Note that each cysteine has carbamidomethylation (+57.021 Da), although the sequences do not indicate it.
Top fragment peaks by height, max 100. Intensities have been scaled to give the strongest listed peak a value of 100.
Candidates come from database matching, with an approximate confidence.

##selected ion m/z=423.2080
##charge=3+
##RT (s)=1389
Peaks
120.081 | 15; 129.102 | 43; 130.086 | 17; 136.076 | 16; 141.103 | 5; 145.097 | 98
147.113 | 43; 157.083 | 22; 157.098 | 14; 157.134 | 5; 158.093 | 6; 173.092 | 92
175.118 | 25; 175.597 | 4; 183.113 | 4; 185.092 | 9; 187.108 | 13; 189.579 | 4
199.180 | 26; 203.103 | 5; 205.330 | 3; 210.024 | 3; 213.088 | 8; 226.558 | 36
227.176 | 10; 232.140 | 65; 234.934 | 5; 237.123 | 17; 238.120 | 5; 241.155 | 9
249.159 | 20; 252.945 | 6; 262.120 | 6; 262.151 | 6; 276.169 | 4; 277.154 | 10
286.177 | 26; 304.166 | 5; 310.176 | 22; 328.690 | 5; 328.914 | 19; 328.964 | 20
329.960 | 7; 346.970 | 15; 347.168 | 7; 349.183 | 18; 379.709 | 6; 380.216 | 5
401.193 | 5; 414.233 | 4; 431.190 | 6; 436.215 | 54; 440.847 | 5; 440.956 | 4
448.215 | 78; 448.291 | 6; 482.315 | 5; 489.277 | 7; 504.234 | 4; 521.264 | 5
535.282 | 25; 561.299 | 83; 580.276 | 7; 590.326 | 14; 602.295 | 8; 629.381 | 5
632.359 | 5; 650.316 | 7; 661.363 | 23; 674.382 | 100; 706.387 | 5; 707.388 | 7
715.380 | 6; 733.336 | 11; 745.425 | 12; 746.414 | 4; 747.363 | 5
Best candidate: MKFNPDVSSSR - 90%
Modifications: none | Formula: C53H86N16O18S | Calculated monoisotopic mass: 1266.6027 Da | Intensity explained: 13% | Bonds covered: 7 of 10 | Source protein: KOW domain-containing protein (FOMPIDRAFT_1154752, S8G7B9) | Protein positions: 1-11 | Measured neutral mass: 1266.602 Da
Peak annotations:
  120.081 imm. F
  158.093 y1-NH3
  175.118 y1
  262.151 y2
  349.183 y3
  436.215 y4
  504.234 b4-NH3
  535.282 y5
  650.316 y6
  733.336 b6
  747.363 y7
Probable co-eluting peptide: TALITDGR, charge 2, m/z 423.74; its peaks: b2 173.092, y2 232.140, b3 286.177, y3 347.168, y4 448.215, y5 561.299, y6 674.382, y7 745.425

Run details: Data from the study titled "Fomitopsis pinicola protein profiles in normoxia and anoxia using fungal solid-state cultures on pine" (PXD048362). Taxon: Fomitopsis pinicola. The digesting enzyme was trypsin. MS instrument: Orbitrap Exploris 480.